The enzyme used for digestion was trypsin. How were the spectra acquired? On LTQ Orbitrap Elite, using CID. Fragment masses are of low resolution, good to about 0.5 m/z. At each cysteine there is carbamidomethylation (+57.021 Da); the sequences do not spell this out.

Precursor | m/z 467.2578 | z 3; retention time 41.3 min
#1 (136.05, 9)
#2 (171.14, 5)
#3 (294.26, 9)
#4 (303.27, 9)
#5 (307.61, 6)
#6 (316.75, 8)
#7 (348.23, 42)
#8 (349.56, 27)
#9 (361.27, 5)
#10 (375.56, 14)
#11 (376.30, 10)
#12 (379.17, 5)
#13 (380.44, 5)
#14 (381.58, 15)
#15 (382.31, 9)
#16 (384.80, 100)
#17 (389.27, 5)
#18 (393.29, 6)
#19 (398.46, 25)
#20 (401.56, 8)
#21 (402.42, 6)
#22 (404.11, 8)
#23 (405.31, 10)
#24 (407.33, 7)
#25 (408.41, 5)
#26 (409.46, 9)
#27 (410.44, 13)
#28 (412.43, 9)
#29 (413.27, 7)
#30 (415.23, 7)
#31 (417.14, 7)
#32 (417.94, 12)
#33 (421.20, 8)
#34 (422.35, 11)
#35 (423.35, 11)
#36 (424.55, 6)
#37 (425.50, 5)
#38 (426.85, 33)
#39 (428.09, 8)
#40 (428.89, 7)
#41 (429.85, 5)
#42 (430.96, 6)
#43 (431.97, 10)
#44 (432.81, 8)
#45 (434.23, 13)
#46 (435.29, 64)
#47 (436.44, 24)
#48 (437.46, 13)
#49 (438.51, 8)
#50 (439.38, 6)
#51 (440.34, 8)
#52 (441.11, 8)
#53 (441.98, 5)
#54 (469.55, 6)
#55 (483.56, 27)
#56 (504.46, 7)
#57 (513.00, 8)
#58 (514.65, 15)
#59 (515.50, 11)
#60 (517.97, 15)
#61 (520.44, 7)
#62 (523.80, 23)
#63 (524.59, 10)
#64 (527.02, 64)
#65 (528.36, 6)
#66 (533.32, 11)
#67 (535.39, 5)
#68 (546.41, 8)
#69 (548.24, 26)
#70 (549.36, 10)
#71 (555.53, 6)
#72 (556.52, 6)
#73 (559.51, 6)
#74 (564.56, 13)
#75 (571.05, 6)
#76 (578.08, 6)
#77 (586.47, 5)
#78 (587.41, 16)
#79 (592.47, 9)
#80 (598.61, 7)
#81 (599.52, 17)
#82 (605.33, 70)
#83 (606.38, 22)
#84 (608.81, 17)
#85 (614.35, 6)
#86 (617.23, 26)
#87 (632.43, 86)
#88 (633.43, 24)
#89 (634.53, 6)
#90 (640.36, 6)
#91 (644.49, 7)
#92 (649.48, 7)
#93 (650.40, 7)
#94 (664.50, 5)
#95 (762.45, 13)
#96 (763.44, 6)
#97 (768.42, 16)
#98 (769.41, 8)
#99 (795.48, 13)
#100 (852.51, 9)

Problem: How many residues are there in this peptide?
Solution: Its length is 14 residues.

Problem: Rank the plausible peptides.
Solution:
  KFVASVYGLSGSGK: 0.99

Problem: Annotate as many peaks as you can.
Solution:
y4 348.23
y5 435.29
y6 548.24
y7 605.33
y7^2 303.27
y8 768.42
y8^2 384.80
y9^2 434.23
b5 533.32
b6 632.43
b7 795.48
b7^2 398.46
b8 852.51
b8^2 426.85
b9^2 483.56
b10^2 527.02
b6-H2O 614.35
b8-H2O^2 417.94
b10-H2O^2 517.97
immonium Y 136.05
y5+i 436.44
y6+i 549.36
y7+i 606.38
b6+i 633.43
y8+i 769.41

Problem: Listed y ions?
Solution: y4, y5, y6, y7, y8 and y9.

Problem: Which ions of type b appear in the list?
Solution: b5, b6, b7, b8, b9 and b10.

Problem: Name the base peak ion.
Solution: That's y8^2 at m/z 384.80, in other words the last 8 residues (YGLSGSGK), charge 2+.

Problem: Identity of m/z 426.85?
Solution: Assignment for m/z 426.85: b8^2, i.e. the first 8 residues (KFVASVYG), charge 2+.